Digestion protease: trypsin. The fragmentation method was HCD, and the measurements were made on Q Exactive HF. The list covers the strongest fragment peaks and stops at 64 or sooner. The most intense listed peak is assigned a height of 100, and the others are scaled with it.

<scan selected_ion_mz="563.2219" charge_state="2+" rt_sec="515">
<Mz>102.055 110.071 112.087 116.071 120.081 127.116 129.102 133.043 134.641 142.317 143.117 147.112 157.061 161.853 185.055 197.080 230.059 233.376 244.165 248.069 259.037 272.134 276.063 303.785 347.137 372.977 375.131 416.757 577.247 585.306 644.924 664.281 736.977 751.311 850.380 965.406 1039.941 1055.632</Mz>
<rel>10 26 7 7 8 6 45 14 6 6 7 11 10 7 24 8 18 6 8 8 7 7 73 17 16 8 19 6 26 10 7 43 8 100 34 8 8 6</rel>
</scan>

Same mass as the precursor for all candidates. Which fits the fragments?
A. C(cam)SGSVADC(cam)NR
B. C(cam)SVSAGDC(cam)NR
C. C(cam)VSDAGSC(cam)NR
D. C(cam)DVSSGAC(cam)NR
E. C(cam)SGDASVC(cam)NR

D
Counting the matched b and y ions gives 2 for A, 3 for B, 3 for C, 7 for D and 2 for E.

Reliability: confident, 99%
Annotation: 112.087: immonium R-NH3; 133.043: a1; 248.069: a2; 272.134: y2-NH3; 276.063: b2; 347.137: a3; 375.131: b3; 577.247: y5; 664.281: y6; 751.311: y7; 850.380: y8; 965.406: y9